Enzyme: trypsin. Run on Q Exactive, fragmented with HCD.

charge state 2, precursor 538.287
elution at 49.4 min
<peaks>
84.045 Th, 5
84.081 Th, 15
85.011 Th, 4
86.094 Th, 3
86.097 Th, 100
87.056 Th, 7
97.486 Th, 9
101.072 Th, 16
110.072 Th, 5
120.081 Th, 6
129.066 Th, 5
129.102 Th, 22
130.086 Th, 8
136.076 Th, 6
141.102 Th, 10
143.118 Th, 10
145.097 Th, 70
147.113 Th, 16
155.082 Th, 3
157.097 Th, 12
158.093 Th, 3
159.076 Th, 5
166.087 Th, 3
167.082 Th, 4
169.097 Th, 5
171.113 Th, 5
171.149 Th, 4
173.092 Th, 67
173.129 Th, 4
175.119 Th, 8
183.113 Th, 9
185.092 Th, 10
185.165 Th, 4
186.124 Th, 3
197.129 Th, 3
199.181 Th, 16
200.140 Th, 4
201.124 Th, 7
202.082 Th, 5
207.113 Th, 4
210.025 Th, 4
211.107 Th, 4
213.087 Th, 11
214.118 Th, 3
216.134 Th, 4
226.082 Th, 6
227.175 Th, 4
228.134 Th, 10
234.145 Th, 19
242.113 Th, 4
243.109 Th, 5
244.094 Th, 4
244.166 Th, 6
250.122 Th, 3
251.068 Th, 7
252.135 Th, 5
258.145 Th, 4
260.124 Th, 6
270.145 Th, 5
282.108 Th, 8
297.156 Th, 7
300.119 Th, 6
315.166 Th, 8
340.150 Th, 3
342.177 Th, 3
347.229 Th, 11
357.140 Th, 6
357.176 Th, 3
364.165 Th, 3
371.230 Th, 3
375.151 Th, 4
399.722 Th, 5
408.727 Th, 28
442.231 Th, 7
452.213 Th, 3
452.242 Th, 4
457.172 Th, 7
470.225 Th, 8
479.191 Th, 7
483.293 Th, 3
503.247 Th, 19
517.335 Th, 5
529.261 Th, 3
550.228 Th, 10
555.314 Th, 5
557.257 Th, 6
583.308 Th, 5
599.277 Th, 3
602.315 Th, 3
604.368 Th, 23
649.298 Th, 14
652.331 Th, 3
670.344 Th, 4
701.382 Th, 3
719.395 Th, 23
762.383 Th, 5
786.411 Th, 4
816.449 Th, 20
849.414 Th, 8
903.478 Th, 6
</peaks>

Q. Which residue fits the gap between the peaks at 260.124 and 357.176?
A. For a gap of 97.052, the match is proline (P), with residue mass 97.053.

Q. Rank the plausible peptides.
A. {"TASPDSGLLSK": "firm, 99%"}

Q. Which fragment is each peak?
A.
84.081 imm. K-17
86.097 imm. L/I
129.102 y1-18
130.086 y1-17
143.118 int(GL-28)
145.097 a2
147.113 y1
155.082 b2-18
157.097 int(SP-28)
159.076 int(AS)
167.082 int(SP-18)
171.113 int(GL)
173.092 b2
173.129 int(LS-28)
183.113 int(LS-18)
185.092 int(SP)
199.181 int(LL-28)
201.124 int(LS)
213.087 int(PD)
216.134 y2-18
227.175 int(LL)
234.145 y2
242.113 b3-18
258.145 int(SGL)
260.124 b3
282.108 int(SPD-18)
300.119 int(SPD)
347.229 y3
357.140 int(PDSG)
357.176 b4
371.230 int(SGLL)
399.722 y8-18^2+
408.727 y8^2+
452.242 y9^2+
470.225 int(PDSGL)
517.335 y5
583.308 int(PDSGLL)
604.368 y6
701.382 y7-18
719.395 y7
816.449 y8
903.478 y9

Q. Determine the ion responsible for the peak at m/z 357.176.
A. The peak at m/z 357.176 comes from b4, that is, the first 4 residues (TASP), charge 1+.